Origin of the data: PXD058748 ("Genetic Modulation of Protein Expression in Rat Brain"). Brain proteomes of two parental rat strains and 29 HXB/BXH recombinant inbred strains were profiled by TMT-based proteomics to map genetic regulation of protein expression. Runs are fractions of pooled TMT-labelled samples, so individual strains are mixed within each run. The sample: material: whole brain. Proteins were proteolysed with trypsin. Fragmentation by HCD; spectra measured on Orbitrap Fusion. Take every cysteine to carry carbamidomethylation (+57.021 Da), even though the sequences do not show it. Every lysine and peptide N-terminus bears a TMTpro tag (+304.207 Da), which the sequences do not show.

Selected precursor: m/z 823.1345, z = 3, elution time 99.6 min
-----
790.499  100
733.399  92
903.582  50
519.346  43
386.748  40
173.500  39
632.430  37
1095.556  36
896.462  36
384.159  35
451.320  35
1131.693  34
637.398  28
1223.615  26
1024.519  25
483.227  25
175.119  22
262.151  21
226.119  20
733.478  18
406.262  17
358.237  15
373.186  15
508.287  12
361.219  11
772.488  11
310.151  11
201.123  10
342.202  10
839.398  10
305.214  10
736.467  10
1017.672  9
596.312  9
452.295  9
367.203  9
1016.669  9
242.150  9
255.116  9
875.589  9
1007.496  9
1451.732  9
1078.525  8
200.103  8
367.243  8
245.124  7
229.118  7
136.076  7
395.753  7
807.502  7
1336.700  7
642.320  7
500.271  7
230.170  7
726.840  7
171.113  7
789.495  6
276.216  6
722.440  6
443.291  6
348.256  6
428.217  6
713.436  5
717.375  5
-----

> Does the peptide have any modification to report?
Modifications to report: none.

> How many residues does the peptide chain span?
19 residues long.

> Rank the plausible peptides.
TLLTGLLDLQAQYPQFVSR
Confidence: very high

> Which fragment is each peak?
imm Y 136.076, int GL 171.113, y1 175.119, int QA 200.103, int LD-CO 201.123, int PQ 226.119, int LD 229.118, int LQ 242.150, y2-NH3 245.124, y2 262.151, tag ion 305.214, int LLD 342.202, y3 361.219, y6++ 367.203, int PQF 373.186, b1 406.262, y4 508.287, b2 519.346, b3 632.430, y6 733.399, b4 733.478, b5-H2O 772.488, b5 790.499, a6 875.589, y7 896.462, b6 903.582, y8-NH3 1007.496, b7 1016.669, b7 isotope 1017.672, y8 1024.519, y9-NH3 1078.525, y9 1095.556, b8 1131.693, y10 1223.615, y11 1336.700, y12 1451.732

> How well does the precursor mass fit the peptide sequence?
By calculation the m/z is 823.1342, which means an error of +0.4 ppm.

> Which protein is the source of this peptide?
4-aminobutyrate aminotransferase, mitochondrial (Abat, P50554), residues 414 to 432.

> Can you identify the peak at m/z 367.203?
mz=367.203; ion=y6++; description=the last 6 residues (PQFVSR), charge 2+

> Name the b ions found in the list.
b1, b2, b3, b4, b5, b6, b7 and b8.